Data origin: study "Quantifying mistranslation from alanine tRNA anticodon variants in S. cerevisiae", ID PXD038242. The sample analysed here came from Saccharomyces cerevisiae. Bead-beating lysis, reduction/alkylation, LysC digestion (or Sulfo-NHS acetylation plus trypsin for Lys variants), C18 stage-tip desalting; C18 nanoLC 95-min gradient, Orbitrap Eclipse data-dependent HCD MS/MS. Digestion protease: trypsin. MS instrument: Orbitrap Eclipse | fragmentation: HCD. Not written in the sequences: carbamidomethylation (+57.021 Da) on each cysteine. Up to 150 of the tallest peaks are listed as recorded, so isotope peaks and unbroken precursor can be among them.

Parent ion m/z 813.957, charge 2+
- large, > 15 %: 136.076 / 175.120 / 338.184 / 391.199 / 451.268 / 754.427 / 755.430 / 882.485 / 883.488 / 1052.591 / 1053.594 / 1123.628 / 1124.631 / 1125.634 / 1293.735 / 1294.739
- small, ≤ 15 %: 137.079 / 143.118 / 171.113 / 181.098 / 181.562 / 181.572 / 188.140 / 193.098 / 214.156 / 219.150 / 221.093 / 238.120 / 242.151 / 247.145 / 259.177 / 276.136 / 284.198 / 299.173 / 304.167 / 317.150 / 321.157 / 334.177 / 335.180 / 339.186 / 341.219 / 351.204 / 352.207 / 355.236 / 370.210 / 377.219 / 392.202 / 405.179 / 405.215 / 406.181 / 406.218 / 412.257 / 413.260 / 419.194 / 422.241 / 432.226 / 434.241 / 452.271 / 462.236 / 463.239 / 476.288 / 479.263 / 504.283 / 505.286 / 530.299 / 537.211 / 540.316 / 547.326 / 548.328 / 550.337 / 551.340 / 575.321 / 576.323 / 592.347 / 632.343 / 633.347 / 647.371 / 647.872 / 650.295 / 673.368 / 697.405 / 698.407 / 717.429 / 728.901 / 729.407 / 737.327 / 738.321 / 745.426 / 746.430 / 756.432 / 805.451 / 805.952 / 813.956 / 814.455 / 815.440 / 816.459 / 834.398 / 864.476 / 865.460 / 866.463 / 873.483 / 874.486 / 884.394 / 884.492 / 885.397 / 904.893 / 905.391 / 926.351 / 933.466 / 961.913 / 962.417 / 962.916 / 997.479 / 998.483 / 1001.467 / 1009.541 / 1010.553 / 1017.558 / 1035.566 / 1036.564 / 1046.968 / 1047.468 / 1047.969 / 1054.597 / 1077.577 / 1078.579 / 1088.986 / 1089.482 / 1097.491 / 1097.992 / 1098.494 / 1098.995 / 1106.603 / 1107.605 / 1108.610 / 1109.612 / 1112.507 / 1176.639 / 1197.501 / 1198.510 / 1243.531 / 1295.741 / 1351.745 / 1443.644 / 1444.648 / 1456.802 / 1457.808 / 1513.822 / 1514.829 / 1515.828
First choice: LGYK(ac)AK(ac)QGFVIYR (fairly high)
Molecular formula: C78H119N19O19
Neutral mass: 1625.899 Da
Order not fixed by the main ion series: none
Fragment assignments:
| m/z | ion |
|---|---|
| 175.120 | y1 |
| 338.184 | y2 |
| 451.268 | y3 |
| 550.337 | y4 |
| 697.405 | y5 |
| 754.427 | y6 |
| 882.485 | y7 |
| 1052.591 | y8 |
| 1123.628 | y9 |
| 1293.735 | y10 |
| 647.371 | y10++ |
| 1456.802 | y11 |
| 728.901 | y11++ |
| 1513.822 | y12 |
| 171.113 | b2 |
| 334.177 | b3 |
| 504.283 | b4 |
| 575.321 | b5 |
| 745.426 | b6 |
| 873.483 | b7 |
| 1077.577 | b9 |
| 1176.639 | b10 |
| 321.157 | y2-NH3 |
| 434.241 | y3-NH3 |
| 865.460 | y7-NH3 |
| 1035.566 | y8-NH3 |
| 1106.603 | y9-NH3 |
| 143.118 | a2 |
| 476.288 | a4 |
| 547.326 | a5 |
| 717.429 | a6 |
| 805.451 | prec-NH3++ |
| 813.956 | prec++ |
| 193.098 | int(GY-CO) |
| 214.156 | int(K(ac)A-CO) |
| 219.150 | int(FV-CO) |
| 221.093 | int(GY) |
| 242.151 | int(K(ac)A) |
| 247.145 | int(FV) |
| 299.173 | int(K(ac)Q) |
| 304.167 | int(GFV) |
| 370.210 | int(AK(ac)Q) |
| 391.199 | int(GYK(ac)) |
| 405.215 | int(YK(ac)A) |
| 412.257 | int(K(ac)AK(ac)) |
| 432.226 | int(QGFV) |
| 462.236 | int(GYK(ac)A) |
| 540.316 | int(K(ac)AK(ac)Q) |
| 136.076 | immonium Y |
| 137.079 | immonium Y isotope |
| 335.180 | b3 isotope |
| 339.186 | y2 isotope |
| 392.202 | int(GYK(ac)) isotope |
| 406.218 | int(YK(ac)A) isotope |
| 413.260 | int(K(ac)AK(ac)) isotope |
| 452.271 | y3 isotope |
| 463.239 | int(GYK(ac)A) isotope |
| 505.286 | b4 isotope |
| 548.328 | a5 isotope |
| 551.340 | y4 isotope |
| 576.323 | b5 isotope |
| 647.872 | y10++ isotope |
| 698.407 | y5 isotope |
| 729.407 | y11++ isotope |
| 746.430 | b6 isotope |
| 755.430 | y6 isotope |
| 756.432 | y6 2nd isotope |
| 805.952 | prec-NH3++ isotope |
| 814.455 | prec++ isotope |
| 866.463 | y7-NH3 isotope |
| 874.486 | b7 isotope |
| 883.488 | y7 isotope |
| 884.492 | y7 2nd isotope |
| 1036.564 | y8-NH3 isotope |
| 1053.594 | y8 isotope |
| 1054.597 | y8 2nd isotope |
| 1078.579 | b9 isotope |
| 1107.605 | y9-NH3 isotope |
| 1108.610 | y9-NH3 2nd isotope |
| 1109.612 | y9-NH3 3rd isotope |
| 1124.631 | y9 isotope |
| 1125.634 | y9 2nd isotope |
| 1294.739 | y10 isotope |
| 1295.741 | y10 2nd isotope |
| 1457.808 | y11 isotope |
| 1514.829 | y12 isotope |
| 1515.828 | y12 2nd isotope |